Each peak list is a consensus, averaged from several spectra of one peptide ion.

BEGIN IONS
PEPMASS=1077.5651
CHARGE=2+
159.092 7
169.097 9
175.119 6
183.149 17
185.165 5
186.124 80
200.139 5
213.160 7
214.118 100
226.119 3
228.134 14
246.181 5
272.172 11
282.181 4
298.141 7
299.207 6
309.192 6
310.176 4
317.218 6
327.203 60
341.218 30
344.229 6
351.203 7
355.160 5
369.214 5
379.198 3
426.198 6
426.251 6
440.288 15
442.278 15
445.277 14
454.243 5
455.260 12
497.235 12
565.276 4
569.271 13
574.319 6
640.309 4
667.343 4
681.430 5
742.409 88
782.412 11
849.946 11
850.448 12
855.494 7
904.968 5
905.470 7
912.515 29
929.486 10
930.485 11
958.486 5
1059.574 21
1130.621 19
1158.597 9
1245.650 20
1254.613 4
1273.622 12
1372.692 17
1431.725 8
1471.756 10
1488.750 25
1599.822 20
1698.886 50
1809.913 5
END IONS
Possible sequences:
- NVLQ[Deamidated]PIGWDAFGLPAEGAAVK | high, 98%
Modifications: deamidation on Q4; Molecular formula: C100H152N24O29; Matched intensity: 70%; Bond coverage: 15 of 20; Protein match: Leucine--tRNA ligase (leuS, P07813); Residues: 72-92; Taxon: Escherichia coli; Residues the ladder does not order: N1-V2, P5-I6, P14-A15, G17-A18, V20-K21
Ion assignments: 246.18 y(2) | 317.22 y(3) | 445.28 y(5) | 574.32 y(6) | 742.41 y(8) | 855.49 y(9) | 912.52 y(10) | 1059.57 y(11) | 1130.62 y(12) | 1245.65 y(13) | 1431.73 y(14) | 1488.75 y(15) | 1698.89 y(17) | 849.95 y(17)²⁺ | 214.12 b(2) | 327.20 b(3) | 1809.91 y(18)-H2O | 905.47 y(18)-H2O²⁺ | 309.19 b(3)-H2O | 310.18 b(3)-NH3 | 186.12 a(2) | 299.21 a(3) | 169.10 internal-PA | 185.17 internal-VL-CO | 213.16 internal-VL | 282.18 internal-LPA | 298.14 internal-PAE | 355.16 internal-PAEG | 426.20 internal-PAEGA | 454.24 internal-PIGW | 497.24 internal-PAEGAA | 569.27 internal-PIGWD | 640.31 internal-PIGWDA | 159.09 Imm-W | 850.45 y(17)²⁺ iso1

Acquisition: The specimen is from Escherichia coli. Peptide fragmentation: HCD.